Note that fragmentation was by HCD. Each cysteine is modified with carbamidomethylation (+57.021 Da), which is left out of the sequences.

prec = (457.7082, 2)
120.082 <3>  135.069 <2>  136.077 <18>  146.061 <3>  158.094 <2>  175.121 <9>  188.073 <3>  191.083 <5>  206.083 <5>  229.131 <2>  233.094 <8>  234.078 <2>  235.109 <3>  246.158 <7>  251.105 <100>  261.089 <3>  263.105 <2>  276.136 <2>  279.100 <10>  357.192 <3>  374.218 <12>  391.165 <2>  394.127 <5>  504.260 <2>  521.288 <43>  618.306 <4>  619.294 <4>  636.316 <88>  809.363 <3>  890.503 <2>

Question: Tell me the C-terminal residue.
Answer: Arginine, i.e. R.

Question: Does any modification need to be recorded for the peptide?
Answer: Yes; deamidation on N1.

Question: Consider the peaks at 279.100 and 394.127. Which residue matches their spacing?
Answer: The step is 115.027; aspartate (D) has residue mass 115.027 and matches it.

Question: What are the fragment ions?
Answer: [(175.121, "y1"), (246.158, "y2"), (374.218, "y3"), (521.288, "y4"), (636.316, "y5"), (279.100, "b2"), (394.127, "b3"), (158.094, "y1-NH3"), (229.131, "y2-NH3"), (357.192, "y3-NH3"), (504.260, "y4-NH3"), (618.306, "y5-H2O"), (619.294, "y5-NH3"), (261.089, "b2-H2O"), (251.105, "a2"), (235.109, "DF-CO internal"), (263.105, "DF internal"), (276.136, "FQ internal"), (391.165, "DFQ internal"), (120.082, "imm F"), (136.077, "imm Y")]

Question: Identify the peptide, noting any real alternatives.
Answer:
1. N(+0.98)YDFQAR: 99%

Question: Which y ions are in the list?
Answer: y1, y2, y3, y4 and y5.